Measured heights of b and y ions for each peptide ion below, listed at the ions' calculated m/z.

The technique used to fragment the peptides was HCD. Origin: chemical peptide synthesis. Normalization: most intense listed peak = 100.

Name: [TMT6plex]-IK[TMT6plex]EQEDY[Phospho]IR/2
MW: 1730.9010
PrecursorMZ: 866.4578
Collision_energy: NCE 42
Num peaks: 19
175.1190 100 y1
288.2030 10 y2
343.2543 26 b1
479.3103 4 b4++
531.2327 68 y3
543.8316 7 b5++
601.3451 65 b6++
646.2596 18 y4
695.3343 5 y8++
700.5121 17 b2
722.8599 8 b7++
775.3022 3 y5
779.4019 4 b8++
829.5547 11 b3
957.6133 5 b4
1032.4034 4 y7
1086.6559 4 b5
1201.6829 21 b6
1389.6613 2 y8

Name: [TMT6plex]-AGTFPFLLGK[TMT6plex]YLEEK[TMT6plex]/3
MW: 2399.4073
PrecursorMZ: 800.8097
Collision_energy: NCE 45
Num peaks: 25
120.0811 26 immonium F
301.2073 39 b1
358.2288 52 b2
376.2757 41 y1
459.2765 100 b3
505.3183 30 y2
606.3448 97 b4
634.3609 25 y3
662.8975 6 y7++
703.3976 8 b5
719.4395 5 y8++
745.9604 7 b10++
747.4450 21 y4
775.9816 2 y9++
827.4921 3 b11++
850.4661 40 b6
898.0421 4 y11++
910.5083 23 y5
948.5554 2 b13++
963.5501 22 b7
971.5764 1 y12++
1076.6342 9 b8
1133.6556 6 b9
1324.7877 8 y7
1437.8717 4 y8

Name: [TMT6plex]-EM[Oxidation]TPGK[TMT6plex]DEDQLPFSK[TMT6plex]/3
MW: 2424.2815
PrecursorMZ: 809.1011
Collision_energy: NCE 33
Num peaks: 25
354.2181 6 y4++
359.2128 19 b1
376.2757 16 y1
463.3078 21 y2
506.2482 4 b2
559.8176 4 b6++
607.2959 9 b3
610.3762 9 y3
617.3311 13 b7++
681.8524 4 b8++
707.4290 100 y4
739.3659 41 b9++
803.3951 36 b10++
820.5130 14 y5
832.9666 1 y10++
859.9372 26 b11++
861.4774 4 y11++
908.4636 1 b12++
910.0037 51 y12++
948.5716 21 y6
960.5276 6 y13++
1025.5138 1 b14++
1034.0453 1 y14++
1063.5985 6 y7
1192.6411 11 y8

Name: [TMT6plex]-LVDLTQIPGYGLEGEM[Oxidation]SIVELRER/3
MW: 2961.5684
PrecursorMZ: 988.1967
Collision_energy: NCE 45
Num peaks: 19
175.1190 17 y1
287.1770 5 y4++
304.1616 6 y2
343.2543 35 b1
401.2325 2 y6++
442.3227 20 b2
457.7745 3 y7++
460.2627 10 y3
501.2906 2 y8++
557.3496 100 b3
573.3467 5 y4
670.4337 34 b4
702.3893 2 y5
771.4814 27 b5
801.4577 2 y6
899.5400 28 b6
1001.5738 2 y8
1012.6240 6 b7
1096.5544 1 y19++

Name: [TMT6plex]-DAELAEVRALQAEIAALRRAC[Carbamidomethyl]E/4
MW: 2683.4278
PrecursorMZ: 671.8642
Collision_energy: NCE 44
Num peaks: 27
308.0911 10 y2
345.1971 21 b1
416.2343 23 b2
473.7480 6 y8++
530.2900 23 y9++
535.2293 13 y4
545.2769 100 b3
557.3087 22 b8++
592.8273 13 b9++
609.6721 21 y16+++
649.3693 37 b10++
658.3609 67 b4
694.3592 9 y12++
713.3986 55 b11++
729.3980 48 b5
748.9172 28 b12++
750.9012 9 y13++
769.4429 7 b19+++
780.7532 7 y21+++
786.4197 18 y14++
813.4385 67 b13++
858.4406 76 b6
869.9805 7 b14++
905.4990 20 b15++
941.0176 9 b16++
946.4887 6 y8
957.5090 5 b7

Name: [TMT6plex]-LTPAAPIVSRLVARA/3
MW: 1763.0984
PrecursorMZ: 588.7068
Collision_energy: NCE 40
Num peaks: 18
246.1561 5 y2
317.1932 7 y3
343.2543 47 b1
416.2616 9 y4
444.3019 63 b2
529.3456 20 y5
541.3547 20 b3
576.8642 10 y11++
612.3918 76 b4
618.3873 13 b10++
660.9092 67 y13++
683.4290 100 b5
711.4330 39 y14++
724.4636 5 b12++
759.9821 11 b13++
893.5658 11 b7
992.6342 5 b8
1081.6841 7 y10

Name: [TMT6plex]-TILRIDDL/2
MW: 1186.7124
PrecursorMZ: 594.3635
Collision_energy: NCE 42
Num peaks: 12
132.1019 11 y1
247.1288 8 y2
331.2179 36 b1
357.2472 47 b4++
413.7892 5 b5++
444.3019 82 b2
471.3027 100 b6++
528.8162 63 b7++
557.3860 41 b3
631.3409 8 y5
744.4250 11 y6
857.5091 10 y7